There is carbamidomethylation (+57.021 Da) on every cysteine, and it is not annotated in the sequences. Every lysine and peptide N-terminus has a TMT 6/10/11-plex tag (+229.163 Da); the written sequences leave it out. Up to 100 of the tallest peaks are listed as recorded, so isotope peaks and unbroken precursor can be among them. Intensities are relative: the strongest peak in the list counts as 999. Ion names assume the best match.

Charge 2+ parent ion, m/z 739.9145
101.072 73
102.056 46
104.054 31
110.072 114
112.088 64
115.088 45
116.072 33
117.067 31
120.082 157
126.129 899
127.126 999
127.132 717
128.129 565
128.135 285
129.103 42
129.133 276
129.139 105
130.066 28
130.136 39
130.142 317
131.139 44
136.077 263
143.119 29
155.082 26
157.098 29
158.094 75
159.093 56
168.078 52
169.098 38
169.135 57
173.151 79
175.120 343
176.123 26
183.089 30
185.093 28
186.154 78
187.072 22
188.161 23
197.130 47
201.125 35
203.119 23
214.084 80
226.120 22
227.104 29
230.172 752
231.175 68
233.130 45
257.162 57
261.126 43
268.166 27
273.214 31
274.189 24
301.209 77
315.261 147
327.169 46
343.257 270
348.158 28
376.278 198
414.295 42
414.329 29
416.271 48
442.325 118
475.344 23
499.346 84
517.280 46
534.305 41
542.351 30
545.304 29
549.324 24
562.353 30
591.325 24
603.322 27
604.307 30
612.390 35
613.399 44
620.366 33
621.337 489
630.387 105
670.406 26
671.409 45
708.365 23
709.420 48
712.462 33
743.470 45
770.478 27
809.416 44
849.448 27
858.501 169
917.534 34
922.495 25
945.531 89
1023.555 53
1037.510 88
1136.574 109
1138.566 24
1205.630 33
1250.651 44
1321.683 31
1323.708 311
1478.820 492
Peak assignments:
175.12 y1
274.19 y2
534.31 y4
621.34 y5
849.45 y7
1037.51 y9
1136.57 y10
343.26 b1
442.33 b2
499.35 b3
630.39 b4
743.47 b5
858.50 b6
945.53 b7
158.09 y1-NH3
257.16 y2-NH3
517.28 y4-NH3
603.32 y5-H2O
604.31 y5-NH3
315.26 a1
414.33 a2
917.53 a7
1478.82 precursor
348.16 int SPY
104.05 imm. M
112.09 imm. R-NH3
136.08 imm. Y
230.17 whole tag
126.13 tag reporter
127.13 tag reporter
127.13 tag reporter
128.13 tag reporter
128.14 tag reporter
129.13 tag reporter
129.14 tag reporter
130.14 tag reporter
130.14 tag reporter
131.14 tag reporter
176.12 y1 isotope
231.18 whole tag isotope
Sequence: LVGMLDSPYVR
Match confidence: very strong
Formula: C64[13C]4H112N15[15N]O18S; Calculated mass: 1477.8166 Da; Precursor mass error: -1.4 ppm; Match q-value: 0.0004; Source protein: Glutathione S-transferase (H16_B0522, Q0K3V5); Protein positions: 3-13; Species: Cupriavidus necator; Order not shown by the fragments: P8-Y9

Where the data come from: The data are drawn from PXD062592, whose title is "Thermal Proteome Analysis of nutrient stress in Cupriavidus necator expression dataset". Source organism: Cupriavidus necator H16. Sample conditions: strain: H16; material: cells. The proteins underwent trypsin digestion. Spectra from Q Exactive. Fragment m/z values are singly charged equivalents where a charge could be assigned, and as recorded otherwise.